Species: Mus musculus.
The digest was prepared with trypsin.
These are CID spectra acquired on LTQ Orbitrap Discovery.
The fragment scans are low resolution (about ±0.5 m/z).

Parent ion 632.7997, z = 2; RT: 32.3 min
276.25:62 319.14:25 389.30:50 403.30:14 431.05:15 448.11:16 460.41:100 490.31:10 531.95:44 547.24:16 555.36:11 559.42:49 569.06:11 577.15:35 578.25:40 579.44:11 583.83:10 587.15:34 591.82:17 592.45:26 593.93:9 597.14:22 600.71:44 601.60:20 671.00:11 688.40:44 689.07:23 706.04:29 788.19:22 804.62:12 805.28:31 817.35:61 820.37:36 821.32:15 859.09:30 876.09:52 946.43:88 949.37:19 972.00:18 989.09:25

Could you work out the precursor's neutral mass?
1263.585 Da; that is (m/z − 1.00728) times 2.

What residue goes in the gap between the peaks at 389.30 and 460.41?
The separation is 71.11, consistent with alanine (A) at residue mass 71.04.

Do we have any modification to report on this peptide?
Yes. Modification(s): carbamidomethylation on the N-terminus and oxidation on M2.

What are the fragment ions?
276.25 y2, 389.30 y3, 460.41 y4, 559.42 y5, 688.40 y6, 817.35 y7, 946.43 y8, 547.24 y9^2, 319.14 b2, 448.11 b3, 577.15 b4, 706.04 b5, 805.28 b6, 876.09 b7, 431.05 b3-NH3, 689.07 b5-NH3, 788.19 b6-NH3

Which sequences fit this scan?
[+57.0215]-NM[+15.9949]EEEVAITR, probability 85%

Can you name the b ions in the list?
b2, b3, b4, b5, b6 and b7.

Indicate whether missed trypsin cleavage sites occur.
Missed cleavages: none.